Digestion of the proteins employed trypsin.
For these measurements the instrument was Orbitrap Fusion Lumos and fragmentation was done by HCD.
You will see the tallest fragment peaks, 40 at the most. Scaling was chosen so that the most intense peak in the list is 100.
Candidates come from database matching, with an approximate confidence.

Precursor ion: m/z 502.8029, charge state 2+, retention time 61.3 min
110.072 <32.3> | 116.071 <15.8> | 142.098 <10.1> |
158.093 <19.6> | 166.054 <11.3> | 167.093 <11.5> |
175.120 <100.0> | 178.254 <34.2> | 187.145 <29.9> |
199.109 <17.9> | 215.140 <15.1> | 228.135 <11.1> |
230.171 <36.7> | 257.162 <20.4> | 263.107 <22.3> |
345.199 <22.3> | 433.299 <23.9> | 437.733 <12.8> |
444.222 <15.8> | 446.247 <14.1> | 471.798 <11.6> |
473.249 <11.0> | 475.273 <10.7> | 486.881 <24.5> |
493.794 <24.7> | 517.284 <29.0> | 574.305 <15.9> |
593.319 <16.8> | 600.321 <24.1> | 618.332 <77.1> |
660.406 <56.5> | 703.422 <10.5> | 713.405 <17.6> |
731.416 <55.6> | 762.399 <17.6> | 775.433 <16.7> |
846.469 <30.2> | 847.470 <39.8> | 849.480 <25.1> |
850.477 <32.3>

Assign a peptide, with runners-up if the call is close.
(+229.16)-DTATLVR
Certainty: almost certain, 99%

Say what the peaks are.
175.120 (y1) | 618.332 (b4) | 660.406 (y6) | 731.416 (b5) | 230.171 (whole tag) | 187.145 (internal TL-CO) | 517.284 (b3) | 493.794 (parent-H2O^2) | 600.321 (b4-H2O) | 345.199 (b1) | 257.162 (y2-NH3) | 158.093 (y1-NH3) | 713.405 (b5-H2O) | 215.140 (internal TL) | 446.247 (b2) | 703.422 (a5)

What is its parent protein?
Putative cell wall binding repeat 2-containing protein (Dhaf_4483, B8FWI6), residues 673 to 679.

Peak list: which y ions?
y1 and y6.